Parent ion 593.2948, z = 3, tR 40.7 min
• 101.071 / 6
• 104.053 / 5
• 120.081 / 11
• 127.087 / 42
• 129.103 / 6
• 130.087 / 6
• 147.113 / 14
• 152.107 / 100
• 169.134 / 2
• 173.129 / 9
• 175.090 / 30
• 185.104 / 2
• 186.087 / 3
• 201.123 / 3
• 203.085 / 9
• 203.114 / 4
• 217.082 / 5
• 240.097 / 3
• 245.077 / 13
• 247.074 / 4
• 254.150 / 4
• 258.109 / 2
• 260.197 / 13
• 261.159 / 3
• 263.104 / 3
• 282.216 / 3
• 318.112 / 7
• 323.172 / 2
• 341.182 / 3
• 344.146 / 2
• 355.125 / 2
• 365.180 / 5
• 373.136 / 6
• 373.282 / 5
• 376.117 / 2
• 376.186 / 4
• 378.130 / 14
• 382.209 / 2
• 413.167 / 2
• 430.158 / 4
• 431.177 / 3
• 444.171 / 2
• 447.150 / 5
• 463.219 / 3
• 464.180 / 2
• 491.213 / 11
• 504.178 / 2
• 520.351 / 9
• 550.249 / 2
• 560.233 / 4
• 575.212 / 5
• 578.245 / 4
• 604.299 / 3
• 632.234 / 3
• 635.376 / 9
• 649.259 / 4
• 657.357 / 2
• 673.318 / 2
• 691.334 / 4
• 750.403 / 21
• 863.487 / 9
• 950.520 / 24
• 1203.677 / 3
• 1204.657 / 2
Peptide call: AMDEQGK[+68.0262]SLDDFLIK [99%]
Mods: crotonylation on K7
Formula: C78H124N18O27S
Monoisotopic mass: 1776.8604 Da
Bond coverage: 13 of 14
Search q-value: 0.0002
Organism: Escherichia coli
Neutral mass: 1776.863 Da
Residues whose order the peaks leave open: A1-M2
Annotation: a2 175.090, y8 950.520, y6 750.403, y1 147.113, int. DDF 378.130, y2 260.197, immonium F 120.081, int. LDDF 491.213, b2 203.085, y7 863.487, y5 635.376, y4 520.351, b3 318.112, y1-18 129.103, y1-17 130.087, int. DEQ 373.136, immonium Q 101.071, immonium M 104.053, b4 447.150, y3 373.282, b5 575.212, int. DFL 376.186, int. DEQG 430.158, b6 632.234, int. GK[+68.0262]S 341.182, int. SLDD 431.177, int. LDD 344.146, int. DEQ-18 355.125, int. QGK[+68.0262] 382.209, int. GK[+68.0262]S-18 323.172, int. MDEQ 504.178, y11-18(2+) 657.357, int. MDE 376.117

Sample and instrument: organism=Escherichia coli. Sample conditions: material: whole-cell protein; genotype: wild type; extract: crotonyl-lysine peptide enrichment. Proteins were cut into peptides with trypsin. Instrument = Q Exactive; fragmentation = HCD.